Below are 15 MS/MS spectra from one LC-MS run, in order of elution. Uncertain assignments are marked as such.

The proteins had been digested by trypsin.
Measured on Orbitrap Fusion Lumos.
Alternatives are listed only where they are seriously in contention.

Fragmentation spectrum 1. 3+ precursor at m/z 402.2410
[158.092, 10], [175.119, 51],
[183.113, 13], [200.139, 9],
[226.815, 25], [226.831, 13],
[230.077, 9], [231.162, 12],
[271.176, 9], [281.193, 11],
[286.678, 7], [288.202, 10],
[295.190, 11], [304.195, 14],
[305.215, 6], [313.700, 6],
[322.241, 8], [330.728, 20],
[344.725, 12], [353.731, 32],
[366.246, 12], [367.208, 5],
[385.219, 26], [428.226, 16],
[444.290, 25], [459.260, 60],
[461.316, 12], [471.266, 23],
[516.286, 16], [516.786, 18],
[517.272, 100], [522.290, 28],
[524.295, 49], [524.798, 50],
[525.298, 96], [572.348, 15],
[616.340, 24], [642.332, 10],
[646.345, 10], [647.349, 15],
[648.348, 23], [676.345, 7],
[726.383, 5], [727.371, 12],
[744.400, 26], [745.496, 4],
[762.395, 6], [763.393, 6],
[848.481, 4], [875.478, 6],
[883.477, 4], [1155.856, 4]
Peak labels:
158.092,y1-NH3
175.119,y1
231.162,b1^2
271.176,y2-NH3
286.678,b2-NH3^2
288.202,y2
295.190,b2^2
305.215,tag ion
344.725,b3^2
385.219,y3-NH3
459.260,b5^2
461.316,b1
517.272,y4
572.348,b2-NH3
616.340,y5
727.371,y6-NH3
744.400,y6
Putative peptide: [TMTpro]-RQVN[Deamidated]NLR
Confidence: 70%
Lower-ranked matches: [TMTpro]-RQVNN[Deamidated]LR - 25%

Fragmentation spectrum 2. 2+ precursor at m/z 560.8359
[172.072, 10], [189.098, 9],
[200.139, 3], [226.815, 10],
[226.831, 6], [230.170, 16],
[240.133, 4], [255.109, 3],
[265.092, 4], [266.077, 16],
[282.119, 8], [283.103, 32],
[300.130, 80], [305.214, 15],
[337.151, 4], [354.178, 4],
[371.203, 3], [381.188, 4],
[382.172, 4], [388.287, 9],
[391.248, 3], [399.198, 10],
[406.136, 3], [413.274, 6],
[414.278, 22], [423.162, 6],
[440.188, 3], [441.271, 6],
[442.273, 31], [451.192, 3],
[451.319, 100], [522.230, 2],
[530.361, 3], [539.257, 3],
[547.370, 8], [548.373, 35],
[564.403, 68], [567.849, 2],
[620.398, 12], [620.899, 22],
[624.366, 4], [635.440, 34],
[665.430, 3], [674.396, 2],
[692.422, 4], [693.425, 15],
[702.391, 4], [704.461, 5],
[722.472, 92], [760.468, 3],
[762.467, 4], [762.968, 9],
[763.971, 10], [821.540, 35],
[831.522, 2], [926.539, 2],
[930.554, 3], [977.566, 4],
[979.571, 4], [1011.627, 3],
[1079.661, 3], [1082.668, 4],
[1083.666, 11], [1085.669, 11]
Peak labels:
172.072,b2
282.119,b3-H2O
283.103,b3-NH3
300.130,b3
305.214,tag ion
371.203,a4
381.188,b4-H2O
382.172,b4-NH3
399.198,b4
451.319,y1
539.257,b6-H2O
564.403,y2
635.440,y3
704.461,y4-H2O
722.472,y4
821.540,y5
Putative peptide: NGQVSAIK[TMTpro]
Confidence: 99%

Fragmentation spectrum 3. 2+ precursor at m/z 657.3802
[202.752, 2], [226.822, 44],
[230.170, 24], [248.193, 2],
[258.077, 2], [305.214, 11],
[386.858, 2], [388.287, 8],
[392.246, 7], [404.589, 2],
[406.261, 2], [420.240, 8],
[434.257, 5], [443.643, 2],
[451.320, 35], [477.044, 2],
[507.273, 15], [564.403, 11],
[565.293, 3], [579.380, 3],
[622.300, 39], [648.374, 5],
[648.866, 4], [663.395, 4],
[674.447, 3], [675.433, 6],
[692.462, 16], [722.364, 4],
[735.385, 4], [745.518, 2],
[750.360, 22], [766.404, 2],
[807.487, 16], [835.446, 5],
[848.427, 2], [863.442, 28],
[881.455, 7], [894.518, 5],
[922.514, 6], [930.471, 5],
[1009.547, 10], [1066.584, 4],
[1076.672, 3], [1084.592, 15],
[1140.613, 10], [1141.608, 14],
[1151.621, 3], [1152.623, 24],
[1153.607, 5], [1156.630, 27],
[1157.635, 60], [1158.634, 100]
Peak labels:
305.214,tag ion
392.246,a1
420.240,b1
451.320,y1
507.273,b2
564.403,y2
622.300,b3
648.374,prec-H2O^2
648.866,prec-NH3^2
674.447,y4-H2O
675.433,y4-NH3
692.462,y4
722.364,a5
750.360,b5
807.487,y5
835.446,a6
863.442,b6
894.518,y6
Putative peptide: [TMTpro]-N[Deamidated]SDGALK[TMTpro]
Confidence: 75%

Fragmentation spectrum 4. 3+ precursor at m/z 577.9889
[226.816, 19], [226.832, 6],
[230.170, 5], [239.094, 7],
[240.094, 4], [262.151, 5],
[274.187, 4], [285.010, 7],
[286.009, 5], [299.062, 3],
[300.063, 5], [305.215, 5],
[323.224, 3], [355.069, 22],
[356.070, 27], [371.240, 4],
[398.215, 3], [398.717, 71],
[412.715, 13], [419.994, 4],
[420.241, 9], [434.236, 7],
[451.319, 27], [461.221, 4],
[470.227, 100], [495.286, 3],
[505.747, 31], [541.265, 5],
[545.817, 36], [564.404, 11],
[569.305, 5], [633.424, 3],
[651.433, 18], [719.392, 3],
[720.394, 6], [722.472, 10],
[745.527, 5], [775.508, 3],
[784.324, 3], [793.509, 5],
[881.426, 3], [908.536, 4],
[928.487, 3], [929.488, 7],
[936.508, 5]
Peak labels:
305.215,tag ion
412.715,b5^2
420.241,b1
451.319,y1
461.221,b6-H2O^2
470.227,b6^2
505.747,b7^2
541.265,b8^2
564.404,y2
633.424,y3-H2O
651.433,y3
722.472,y4
793.509,y5
908.536,y6
Putative peptide: [TMTpro]-DID[Dehydrated]GHDAASIK[TMTpro]
Confidence: 80%

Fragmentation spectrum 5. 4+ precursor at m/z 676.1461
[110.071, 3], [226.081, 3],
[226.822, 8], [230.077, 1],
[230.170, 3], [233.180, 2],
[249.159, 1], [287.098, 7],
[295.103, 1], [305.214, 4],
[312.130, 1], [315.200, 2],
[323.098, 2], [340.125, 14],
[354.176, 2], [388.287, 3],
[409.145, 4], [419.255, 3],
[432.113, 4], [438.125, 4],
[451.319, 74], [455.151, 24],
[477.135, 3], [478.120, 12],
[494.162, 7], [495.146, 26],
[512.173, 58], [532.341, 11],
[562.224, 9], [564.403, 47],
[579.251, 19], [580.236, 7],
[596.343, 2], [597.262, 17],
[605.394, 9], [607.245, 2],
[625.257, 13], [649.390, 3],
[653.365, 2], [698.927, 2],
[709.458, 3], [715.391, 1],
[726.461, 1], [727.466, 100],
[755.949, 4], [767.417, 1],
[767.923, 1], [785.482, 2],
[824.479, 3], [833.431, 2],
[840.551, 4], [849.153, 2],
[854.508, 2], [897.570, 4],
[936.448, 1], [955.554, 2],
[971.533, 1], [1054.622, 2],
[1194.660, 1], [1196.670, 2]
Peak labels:
110.071,H immonium
305.214,tag ion
419.255,b1
451.319,y1
532.341,b2
596.343,b9^2
605.394,y3
649.390,y6^2
653.365,b10^2
698.927,y7^2
755.949,y8^2
767.417,b12^2
767.923,b12^2+i
785.482,b5
824.479,y9^2
854.508,b6
955.554,b7
1054.622,b8
Putative peptide: [TMTpro]-NIPVGS[Dehydrated]TVHNVEMK[TMTpro]PGK[TMTpro]
Confidence: 50%
Lower-ranked matches: [TMTpro]-NIPVGST[Dehydrated]VHNVEMK[TMTpro]PGK[TMTpro] - 40%

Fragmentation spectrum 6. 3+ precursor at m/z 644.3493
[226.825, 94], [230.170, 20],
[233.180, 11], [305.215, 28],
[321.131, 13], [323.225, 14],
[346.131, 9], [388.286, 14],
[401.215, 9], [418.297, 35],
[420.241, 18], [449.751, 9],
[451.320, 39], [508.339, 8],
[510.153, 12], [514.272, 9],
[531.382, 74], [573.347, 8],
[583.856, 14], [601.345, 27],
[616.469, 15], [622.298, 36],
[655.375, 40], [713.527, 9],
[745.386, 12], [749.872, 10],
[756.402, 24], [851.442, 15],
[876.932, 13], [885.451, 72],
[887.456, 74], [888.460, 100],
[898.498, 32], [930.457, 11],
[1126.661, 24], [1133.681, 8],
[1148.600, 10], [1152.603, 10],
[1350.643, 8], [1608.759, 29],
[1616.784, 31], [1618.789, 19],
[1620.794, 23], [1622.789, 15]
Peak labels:
305.215,tag ion
420.241,b1
449.751,y6^2
451.320,y1
508.339,y2
622.298,b3
655.375,y10^2
756.402,y12^2
898.498,y6
Putative peptide: [TMTpro]-DSDQGLIPEAAGK[TMTpro] + a sodium ion in place of a proton (+21.982 Da) (site open)
Confidence: 25%

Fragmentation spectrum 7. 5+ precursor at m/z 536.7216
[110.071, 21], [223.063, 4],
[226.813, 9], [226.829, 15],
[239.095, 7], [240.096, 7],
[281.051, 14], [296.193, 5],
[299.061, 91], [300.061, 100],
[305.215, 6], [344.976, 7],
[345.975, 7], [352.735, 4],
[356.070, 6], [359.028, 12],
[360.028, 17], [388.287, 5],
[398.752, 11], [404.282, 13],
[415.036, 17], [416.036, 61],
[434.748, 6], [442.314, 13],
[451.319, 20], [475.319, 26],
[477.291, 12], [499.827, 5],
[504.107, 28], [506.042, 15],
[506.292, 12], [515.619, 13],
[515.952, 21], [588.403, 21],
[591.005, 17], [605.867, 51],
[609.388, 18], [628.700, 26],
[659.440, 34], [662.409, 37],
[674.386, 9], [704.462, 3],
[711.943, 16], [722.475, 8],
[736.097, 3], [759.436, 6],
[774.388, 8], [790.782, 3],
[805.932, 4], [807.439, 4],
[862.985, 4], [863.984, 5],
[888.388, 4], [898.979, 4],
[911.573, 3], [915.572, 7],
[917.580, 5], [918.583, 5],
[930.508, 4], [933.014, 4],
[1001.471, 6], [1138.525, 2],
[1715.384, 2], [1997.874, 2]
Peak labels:
110.071,H immonium
305.215,tag ion
398.752,b5^2
404.282,b1
442.314,y2^2
451.319,y1
475.319,b2
499.827,y3^2
588.403,b3
591.005,y9^3
628.700,y10^3
659.440,b4
674.386,y11^3
759.436,y14^3
898.979,b13^2
Putative peptide: [TMTpro]-VALAHLLNREEMN[Deamidated]K[TMTpro]K[TMTpro]
Confidence: 95%

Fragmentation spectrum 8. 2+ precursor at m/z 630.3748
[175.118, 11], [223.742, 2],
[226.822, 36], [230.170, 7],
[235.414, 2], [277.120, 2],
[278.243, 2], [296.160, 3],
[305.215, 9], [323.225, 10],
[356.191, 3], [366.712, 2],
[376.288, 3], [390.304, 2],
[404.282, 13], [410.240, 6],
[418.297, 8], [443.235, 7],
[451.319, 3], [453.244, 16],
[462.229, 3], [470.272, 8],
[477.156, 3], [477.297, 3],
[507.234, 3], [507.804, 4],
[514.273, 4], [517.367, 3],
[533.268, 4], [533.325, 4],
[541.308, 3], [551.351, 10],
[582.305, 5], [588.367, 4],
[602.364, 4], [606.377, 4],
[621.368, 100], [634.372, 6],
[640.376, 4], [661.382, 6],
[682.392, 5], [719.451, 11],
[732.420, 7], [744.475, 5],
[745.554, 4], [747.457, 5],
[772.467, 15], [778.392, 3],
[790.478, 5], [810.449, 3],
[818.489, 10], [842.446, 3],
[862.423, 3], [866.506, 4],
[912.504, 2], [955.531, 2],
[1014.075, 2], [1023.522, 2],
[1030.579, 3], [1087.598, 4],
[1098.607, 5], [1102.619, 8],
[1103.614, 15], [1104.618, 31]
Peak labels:
175.118,y1
296.160,int. PPT
305.215,tag ion
356.191,y3-NH3
390.304,a1
418.297,b1
453.244,y4-NH3
470.272,y4
541.308,y5
602.364,b2-H2O
621.368,prec-H2O^2
640.376,y6
772.467,b4-H2O
790.478,b4
842.446,y7
Putative peptide: [TMTpro]-LW[Oxidation]VAPPTR
Confidence: 90%

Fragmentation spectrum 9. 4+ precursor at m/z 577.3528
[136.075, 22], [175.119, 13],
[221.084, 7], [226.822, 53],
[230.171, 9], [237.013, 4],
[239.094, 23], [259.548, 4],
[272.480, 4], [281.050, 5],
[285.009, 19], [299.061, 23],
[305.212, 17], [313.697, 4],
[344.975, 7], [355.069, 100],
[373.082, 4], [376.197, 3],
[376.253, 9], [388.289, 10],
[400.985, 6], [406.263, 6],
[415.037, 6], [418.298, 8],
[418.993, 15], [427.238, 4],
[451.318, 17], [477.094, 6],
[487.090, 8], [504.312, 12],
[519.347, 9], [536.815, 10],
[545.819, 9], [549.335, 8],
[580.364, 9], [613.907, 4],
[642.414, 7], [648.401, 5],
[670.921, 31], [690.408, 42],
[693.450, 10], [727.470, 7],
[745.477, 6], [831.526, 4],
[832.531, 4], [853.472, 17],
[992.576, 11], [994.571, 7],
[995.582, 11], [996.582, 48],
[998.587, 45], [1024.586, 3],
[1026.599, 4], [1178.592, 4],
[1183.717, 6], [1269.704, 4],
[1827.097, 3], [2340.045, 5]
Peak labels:
136.075,Y immonium
305.212,tag ion
406.263,b1
451.318,y1
519.347,b2
580.364,y2
613.907,y5^2
642.414,y6^2
648.401,int. GGTK[TMTpro]
670.921,y7^2
690.408,b4
693.450,y3
727.470,y8^2
853.472,b5
Putative peptide: [TMTpro]-TLGNYLGGTK[TMTpro]LEK[TMTpro]
Confidence: 99%

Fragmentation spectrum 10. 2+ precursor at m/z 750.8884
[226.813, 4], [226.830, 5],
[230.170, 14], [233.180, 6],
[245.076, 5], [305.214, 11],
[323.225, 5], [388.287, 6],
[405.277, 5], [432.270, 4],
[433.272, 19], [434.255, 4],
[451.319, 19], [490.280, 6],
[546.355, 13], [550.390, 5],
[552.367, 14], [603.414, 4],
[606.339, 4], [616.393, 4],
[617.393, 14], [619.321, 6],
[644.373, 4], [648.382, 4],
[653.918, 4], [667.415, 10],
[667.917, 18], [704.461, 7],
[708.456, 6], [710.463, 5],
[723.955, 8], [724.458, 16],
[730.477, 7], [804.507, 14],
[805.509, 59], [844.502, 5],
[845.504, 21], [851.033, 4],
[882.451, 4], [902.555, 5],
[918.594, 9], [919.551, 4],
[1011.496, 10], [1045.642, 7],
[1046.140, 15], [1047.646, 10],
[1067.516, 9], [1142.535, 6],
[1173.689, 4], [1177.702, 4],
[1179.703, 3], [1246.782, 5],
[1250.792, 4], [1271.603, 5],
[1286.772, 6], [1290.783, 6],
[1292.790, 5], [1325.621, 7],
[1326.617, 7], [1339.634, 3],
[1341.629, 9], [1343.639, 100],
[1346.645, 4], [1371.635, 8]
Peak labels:
305.214,tag ion
434.255,b1
490.280,y4
606.339,b3
619.321,y5
882.451,b5
1011.496,b6
1067.516,y9
1142.535,b7
Putative peptide: [TMTpro]-Q[Deamidated]ATFEEMIAR
Confidence: 60%

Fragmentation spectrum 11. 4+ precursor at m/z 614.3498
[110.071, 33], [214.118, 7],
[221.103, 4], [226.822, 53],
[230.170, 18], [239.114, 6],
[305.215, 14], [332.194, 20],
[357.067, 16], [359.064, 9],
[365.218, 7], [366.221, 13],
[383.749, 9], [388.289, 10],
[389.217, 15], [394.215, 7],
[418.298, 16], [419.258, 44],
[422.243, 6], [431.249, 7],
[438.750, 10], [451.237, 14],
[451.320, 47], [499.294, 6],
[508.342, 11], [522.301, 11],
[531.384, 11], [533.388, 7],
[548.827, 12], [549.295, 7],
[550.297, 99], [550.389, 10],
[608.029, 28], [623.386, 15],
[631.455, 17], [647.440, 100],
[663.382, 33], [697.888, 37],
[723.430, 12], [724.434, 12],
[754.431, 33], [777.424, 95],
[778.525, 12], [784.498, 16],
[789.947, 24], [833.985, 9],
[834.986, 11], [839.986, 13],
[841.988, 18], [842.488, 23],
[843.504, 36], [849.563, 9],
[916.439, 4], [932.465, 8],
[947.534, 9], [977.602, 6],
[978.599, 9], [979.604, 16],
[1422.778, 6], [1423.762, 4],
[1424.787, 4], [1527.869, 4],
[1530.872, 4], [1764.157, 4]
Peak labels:
110.071,H immonium
214.118,int. NV
305.215,tag ion
419.258,b1
451.320,y1
522.301,a2
550.297,b2
550.389,y2
647.440,y3
663.382,b3
697.888,y10^2
754.431,y11^2
777.424,b4
784.498,y4
789.947,y12^2
947.534,b6
Putative peptide: [TMTpro]-NMINVALN[Ammonia-loss]NGTLQHPVK[TMTpro]
Confidence: 30%
Lower-ranked matches: [TMTpro]-NMINVALNN[Ammonia-loss]GTLQHPVK[TMTpro] - 30%; [TMTpro]-NMINVALNNGTLQ[Ammonia-loss]HPVK[TMTpro] - 15%

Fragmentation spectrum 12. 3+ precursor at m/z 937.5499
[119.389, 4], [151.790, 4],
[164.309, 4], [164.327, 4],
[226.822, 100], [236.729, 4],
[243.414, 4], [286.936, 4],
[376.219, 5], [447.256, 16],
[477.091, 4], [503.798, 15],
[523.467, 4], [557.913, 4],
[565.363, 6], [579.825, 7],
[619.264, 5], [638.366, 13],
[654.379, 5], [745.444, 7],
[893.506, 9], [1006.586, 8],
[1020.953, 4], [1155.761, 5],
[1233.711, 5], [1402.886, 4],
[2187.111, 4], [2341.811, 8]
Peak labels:
503.798,y6^2
565.363,y2
654.379,b3
893.506,b6
1006.586,b7
1233.711,y9
Putative peptide: [TMTpro]-VSYPAALSTVIAVGAVDVNLNK[TMTpro] at M+1
Confidence: 90%

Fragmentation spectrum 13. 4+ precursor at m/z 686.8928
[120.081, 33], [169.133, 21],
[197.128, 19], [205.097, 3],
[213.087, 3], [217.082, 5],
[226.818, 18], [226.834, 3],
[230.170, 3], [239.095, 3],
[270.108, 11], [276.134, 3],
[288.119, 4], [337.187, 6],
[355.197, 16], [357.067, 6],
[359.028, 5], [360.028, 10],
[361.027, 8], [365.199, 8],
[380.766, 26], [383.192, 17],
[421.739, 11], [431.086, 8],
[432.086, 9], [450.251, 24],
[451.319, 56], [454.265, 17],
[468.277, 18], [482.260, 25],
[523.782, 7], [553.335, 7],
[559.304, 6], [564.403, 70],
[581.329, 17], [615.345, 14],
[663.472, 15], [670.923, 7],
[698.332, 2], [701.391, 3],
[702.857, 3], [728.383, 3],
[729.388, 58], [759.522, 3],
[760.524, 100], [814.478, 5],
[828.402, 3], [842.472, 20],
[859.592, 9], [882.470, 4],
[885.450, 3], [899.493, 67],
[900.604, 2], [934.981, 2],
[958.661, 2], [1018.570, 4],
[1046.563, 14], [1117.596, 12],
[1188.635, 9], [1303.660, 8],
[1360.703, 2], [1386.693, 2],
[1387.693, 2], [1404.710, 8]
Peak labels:
120.081,F immonium
169.133,int. VP-CO
197.128,int. VP
205.097,int. GF
213.087,int. PN[Deamidated]
217.082,int. DT
270.108,int. PN[Deamidated]G
276.134,int. GFA
288.119,int. ADT
380.766,y4^2
383.192,int. PN[Deamidated]GL
451.319,y1
468.277,b1
482.260,int. PN[Deamidated]GLV
564.403,y2
581.329,int. PN[Deamidated]GLVV
615.345,b2
663.472,y3
670.923,y10^2
701.391,a3
729.388,b3
760.524,y4
814.478,y13^2
842.472,b4
859.592,y5
882.470,b5-NH3
899.493,b5
958.661,y6
1018.570,a6
1046.563,b6
1117.596,b7
1188.635,b8
1303.660,b9
1386.693,b10-H2O
1387.693,b10-NH3
1404.710,b10
Putative peptide: [TMTpro]-YFNLGFAADTPN[Deamidated]GLVVPVIK[TMTpro]
Confidence: 90%

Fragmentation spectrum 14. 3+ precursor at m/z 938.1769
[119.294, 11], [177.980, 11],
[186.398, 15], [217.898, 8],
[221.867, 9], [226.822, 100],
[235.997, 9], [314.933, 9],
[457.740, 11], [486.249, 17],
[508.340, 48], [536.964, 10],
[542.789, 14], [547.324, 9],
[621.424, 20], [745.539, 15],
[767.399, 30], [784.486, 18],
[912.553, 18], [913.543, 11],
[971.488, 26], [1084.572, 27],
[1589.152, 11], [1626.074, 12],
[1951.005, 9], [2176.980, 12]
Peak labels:
508.340,y2
621.424,y3
767.399,b4
784.486,y4
912.553,y5
971.488,b6
1084.572,b7
Putative peptide: [TMTpro]-NSNFFGLVDGLN[Deamidated]FAVQYLGK[TMTpro]
Confidence: 80%
Lower-ranked matches: [TMTpro]-NSNFFGLVDGLNFAVQ[Deamidated]YLGK[TMTpro] - 10%

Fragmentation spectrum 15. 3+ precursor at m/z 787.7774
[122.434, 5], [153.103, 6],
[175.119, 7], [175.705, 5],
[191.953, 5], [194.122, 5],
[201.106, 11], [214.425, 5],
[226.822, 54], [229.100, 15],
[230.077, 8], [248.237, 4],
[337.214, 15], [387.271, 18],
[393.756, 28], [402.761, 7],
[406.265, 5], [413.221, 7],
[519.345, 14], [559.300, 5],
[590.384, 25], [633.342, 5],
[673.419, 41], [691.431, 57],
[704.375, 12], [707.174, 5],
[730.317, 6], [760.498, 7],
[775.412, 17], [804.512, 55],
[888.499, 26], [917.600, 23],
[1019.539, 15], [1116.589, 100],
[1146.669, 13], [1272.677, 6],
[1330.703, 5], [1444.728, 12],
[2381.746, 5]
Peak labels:
175.119,y1
201.106,int. PM-CO
229.100,int. PM
230.077,int. N[Deamidated]GG
387.271,y3
406.265,b1
413.221,int. PMLA
519.345,b2
590.384,b3
633.342,y5
673.419,b4-H2O
691.431,b4
704.375,y6
775.412,y7
804.512,b5
888.499,y8
917.600,b6
1019.539,y9
1116.589,y10
1146.669,b9
1272.677,y12
1444.728,y14
Putative peptide: [TMTpro]-TLATLLN[Deamidated]GGVPMLAAMDIVR
Confidence: 90%